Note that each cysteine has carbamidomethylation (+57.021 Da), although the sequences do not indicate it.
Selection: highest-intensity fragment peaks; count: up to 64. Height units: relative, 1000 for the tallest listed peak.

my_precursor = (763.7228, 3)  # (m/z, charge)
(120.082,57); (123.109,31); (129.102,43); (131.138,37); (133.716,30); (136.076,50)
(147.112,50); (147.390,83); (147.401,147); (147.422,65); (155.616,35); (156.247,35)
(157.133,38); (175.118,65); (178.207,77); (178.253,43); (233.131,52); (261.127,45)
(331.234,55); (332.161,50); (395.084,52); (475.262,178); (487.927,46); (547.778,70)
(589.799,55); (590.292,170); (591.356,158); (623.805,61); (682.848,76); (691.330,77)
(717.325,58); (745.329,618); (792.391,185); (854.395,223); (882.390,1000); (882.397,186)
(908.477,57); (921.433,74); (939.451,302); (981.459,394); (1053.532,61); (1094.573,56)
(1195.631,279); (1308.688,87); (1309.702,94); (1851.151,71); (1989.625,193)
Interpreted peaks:
mz,ion
129.102,y1-H2O
136.076,immonium Y
147.112,y1
331.234,y3
332.161,int PYA
547.778,b9^2
589.799,y11-NH3^2
591.356,y5
682.848,b12-NH3^2
745.329,b6
854.395,a7
882.390,b7
908.477,y8
981.459,b8
1094.573,y10
1195.631,y11
1308.688,y12
1309.702,y12 13C
Sequence: DRVENMHVITSVTDTPYAIK - 90%
Molecular formula: C99H161N27O33S | Intensity explained: 57% | Bond coverage: 9 of 19 | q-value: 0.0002 | Protein match: Uncharacterized protein LOC113495654 isoform X1 (LOC113495654, A0A7E5VQ58) | Location: 204-223 | Organism: Trichoplusia ni | Measured neutral mass: 2288.147 Da

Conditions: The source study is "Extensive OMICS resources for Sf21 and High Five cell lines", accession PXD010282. The study's record names Spodoptera frugiperda and Trichoplusia ni. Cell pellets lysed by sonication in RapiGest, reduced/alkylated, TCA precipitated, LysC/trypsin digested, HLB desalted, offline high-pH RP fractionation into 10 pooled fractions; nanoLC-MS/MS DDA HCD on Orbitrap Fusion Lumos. Cleaved with trypsin. The software merged each recognised isotope cluster into one peak at charge 1.